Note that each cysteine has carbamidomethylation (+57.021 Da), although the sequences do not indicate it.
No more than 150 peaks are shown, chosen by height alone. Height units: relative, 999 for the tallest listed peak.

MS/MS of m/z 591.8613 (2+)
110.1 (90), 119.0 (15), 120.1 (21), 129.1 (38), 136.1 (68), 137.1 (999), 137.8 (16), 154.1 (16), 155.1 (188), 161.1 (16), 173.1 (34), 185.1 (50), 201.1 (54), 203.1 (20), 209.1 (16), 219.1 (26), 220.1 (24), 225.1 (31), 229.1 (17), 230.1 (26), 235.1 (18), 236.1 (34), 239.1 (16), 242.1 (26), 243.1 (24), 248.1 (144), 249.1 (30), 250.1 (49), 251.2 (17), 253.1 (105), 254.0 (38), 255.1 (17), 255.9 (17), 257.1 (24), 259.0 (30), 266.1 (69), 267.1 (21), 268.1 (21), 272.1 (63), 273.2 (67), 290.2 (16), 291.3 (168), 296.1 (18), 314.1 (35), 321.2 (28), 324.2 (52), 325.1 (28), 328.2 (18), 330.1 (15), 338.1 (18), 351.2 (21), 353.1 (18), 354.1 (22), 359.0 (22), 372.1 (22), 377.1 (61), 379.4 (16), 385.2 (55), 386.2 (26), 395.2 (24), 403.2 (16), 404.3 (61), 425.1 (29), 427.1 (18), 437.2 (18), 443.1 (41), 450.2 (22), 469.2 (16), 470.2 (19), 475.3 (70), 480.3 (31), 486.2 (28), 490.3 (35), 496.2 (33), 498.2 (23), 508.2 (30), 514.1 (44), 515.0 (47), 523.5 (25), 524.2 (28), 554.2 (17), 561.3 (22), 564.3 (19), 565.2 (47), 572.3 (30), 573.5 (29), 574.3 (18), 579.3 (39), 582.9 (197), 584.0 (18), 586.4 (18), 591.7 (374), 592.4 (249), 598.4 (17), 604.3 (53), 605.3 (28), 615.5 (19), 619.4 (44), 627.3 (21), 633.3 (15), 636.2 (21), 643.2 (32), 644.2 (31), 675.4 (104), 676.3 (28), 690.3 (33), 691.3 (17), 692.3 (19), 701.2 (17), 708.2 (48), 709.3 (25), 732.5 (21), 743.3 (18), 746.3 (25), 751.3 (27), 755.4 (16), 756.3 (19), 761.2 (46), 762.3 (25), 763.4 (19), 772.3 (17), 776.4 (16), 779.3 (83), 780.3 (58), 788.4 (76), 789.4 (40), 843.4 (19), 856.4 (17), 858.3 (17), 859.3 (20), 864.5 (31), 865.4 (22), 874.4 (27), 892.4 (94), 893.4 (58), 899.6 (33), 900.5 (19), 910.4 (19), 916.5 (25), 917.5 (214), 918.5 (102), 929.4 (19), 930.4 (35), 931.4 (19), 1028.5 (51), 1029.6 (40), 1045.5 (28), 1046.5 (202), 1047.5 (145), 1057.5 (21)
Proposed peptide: K[Label:13C(6)15N(2)]EELAEALK[Label:13C(6)15N(2)]K[Label:13C(6)15N(2)]
P(correct): 99%
Also possible: none found
Error: -0.1 ppm
Explained intensity: 49%
Backbone bonds with an ion: 9 of 9
Source protein: DNA replication licensing factor MCM4 (MCM4, P33991)
Residues: 798-807
Order not shown by the fragments: none
Ions assigned: 137.1: y1-H2O, 155.1: y1, 248.1: b2-H2O, 266.1: b2, 273.2: y2-H2O, 291.3: y2, 377.1: b3-H2O, 395.2: b3, 404.3: y3, 475.3: y4, 480.3: a4, 490.3: b4-H2O, 508.2: b4, 561.3: b5-H2O, 579.3: b5, 582.9: parent-H2O++, 604.3: y5, 605.3: y5 isotope, 675.4: y6, 676.3: y6 isotope, 690.3: b6-H2O, 708.2: b6, 709.3: b6 isotope, 779.3: b7, 788.4: y7, 789.4: y7 isotope, 874.4: b8-H2O, 892.4: b8, 893.4: b8 isotope, 917.5: y8, 918.5: y8 isotope, 1046.5: y9, 1047.5: y9 isotope

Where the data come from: The sample under study is from Homo sapiens. MS/MS acquired on Orbitrap Fusion. Fragment masses are of low resolution, good to about 0.5 m/z.